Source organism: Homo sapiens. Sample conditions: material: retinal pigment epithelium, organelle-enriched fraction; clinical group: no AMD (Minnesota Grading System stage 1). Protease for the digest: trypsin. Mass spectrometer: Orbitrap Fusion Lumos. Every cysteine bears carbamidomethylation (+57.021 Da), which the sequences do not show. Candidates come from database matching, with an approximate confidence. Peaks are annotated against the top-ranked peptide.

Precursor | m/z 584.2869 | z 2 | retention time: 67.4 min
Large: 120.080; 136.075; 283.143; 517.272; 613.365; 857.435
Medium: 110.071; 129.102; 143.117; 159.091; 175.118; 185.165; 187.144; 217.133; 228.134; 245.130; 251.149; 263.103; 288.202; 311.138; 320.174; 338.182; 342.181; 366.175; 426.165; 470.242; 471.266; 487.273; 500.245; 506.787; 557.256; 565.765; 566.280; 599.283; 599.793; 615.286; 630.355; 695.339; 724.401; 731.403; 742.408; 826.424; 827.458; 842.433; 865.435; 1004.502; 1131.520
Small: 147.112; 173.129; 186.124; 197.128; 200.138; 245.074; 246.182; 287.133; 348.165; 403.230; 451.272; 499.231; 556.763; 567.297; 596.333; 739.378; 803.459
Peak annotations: 857.435 y7; 136.075 imm(Y); 283.143 a2; 613.365 y5; 120.080 imm(F); 742.408 y6; 1004.502 y8; 175.118 y1; 426.165 b3; 288.202 y2; 263.103 internal FD; 724.401 y6-H2O; 311.138 b2; 245.074 internal DE; 596.333 y5-NH3; 197.128 internal PV
Proposed peptide: YFDEPVELR - 99%
Modified residues: none
Molecular formula: C54H78N12O17
Intensity explained: 56%
Bonds covered: 6 of 8
Source protein: ADP-ribosylation factor GTPase-activating protein 3 (ARFGAP3, Q9NP61)
Measured neutral mass: 1166.559 Da
Stretches of unproven order: P5-E7